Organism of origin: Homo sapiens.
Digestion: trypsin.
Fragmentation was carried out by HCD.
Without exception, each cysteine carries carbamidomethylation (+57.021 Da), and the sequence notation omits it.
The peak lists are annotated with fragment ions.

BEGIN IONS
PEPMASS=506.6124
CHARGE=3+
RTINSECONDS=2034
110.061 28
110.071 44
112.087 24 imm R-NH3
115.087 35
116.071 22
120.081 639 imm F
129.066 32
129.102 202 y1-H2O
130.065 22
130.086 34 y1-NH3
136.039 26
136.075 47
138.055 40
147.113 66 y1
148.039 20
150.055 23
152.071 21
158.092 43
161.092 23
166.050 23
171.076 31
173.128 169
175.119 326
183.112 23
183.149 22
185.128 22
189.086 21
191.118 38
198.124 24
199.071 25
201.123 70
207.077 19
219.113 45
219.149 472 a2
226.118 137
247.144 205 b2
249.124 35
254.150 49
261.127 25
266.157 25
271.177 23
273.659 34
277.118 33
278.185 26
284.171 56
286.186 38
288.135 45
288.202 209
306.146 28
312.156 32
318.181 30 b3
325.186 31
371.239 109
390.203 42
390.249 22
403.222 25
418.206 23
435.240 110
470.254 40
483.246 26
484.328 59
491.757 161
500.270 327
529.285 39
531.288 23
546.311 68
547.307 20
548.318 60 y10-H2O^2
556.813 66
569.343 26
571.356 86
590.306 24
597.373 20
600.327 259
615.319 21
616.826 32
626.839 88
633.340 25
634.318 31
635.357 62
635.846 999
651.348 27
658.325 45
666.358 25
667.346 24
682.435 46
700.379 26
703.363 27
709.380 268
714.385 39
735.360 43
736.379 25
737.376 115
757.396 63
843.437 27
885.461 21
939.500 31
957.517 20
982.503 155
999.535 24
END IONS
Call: VFASLPQ[Deamidated]VERGVSK
Confidence: 0.35
Lower-ranked matches: other, 0.65